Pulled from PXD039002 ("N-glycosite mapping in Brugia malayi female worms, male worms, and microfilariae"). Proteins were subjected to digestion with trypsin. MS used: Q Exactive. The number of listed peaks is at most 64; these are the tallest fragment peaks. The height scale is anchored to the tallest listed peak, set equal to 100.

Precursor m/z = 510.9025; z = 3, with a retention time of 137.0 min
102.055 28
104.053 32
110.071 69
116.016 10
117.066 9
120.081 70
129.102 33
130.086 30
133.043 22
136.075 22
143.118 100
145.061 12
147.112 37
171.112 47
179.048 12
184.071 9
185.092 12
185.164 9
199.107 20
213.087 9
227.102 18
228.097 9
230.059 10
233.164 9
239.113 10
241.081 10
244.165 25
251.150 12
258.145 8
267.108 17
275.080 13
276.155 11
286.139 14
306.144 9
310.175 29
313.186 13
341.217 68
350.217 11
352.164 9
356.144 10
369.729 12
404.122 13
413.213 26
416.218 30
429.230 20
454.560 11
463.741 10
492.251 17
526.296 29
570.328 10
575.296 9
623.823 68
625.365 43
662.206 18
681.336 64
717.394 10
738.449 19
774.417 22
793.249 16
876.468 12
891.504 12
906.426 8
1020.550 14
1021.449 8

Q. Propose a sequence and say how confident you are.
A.
1. C(cam)NEEQ(deam)MIVLHEK (strong)

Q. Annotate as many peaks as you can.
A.
- 110.071: imm H
- 625.365: y5+
- 147.112: y1+
- 129.102: y1-H2O+
- 104.053: imm M
- 130.086: y1-NH3+
- 526.296: y4+
- 102.055: imm E
- 413.213: y3+
- 133.043: a1+
- 738.449: y6+
- 662.206: b5+
- 793.249: b6+
- 313.186: y5++
- 404.122: b3+
- 275.080: b2+
- 369.729: y6++
- 350.217: int VLH
- 276.155: y2+
- 258.145: y2-H2O+

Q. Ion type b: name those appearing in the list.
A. b2, b3, b5 and b6.

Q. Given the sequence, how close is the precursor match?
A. Theoretical m/z = 510.9024, thus error = +0.2 ppm.

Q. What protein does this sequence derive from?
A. TAR DNA-binding protein 43 N-terminal domain-containing protein (Bm9363, A0A4E9F1C6), residues 819 to 830.

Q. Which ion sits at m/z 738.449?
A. What appears at m/z 738.449 is y6+, namely the last 6 residues (IVLHEK), charge 1+.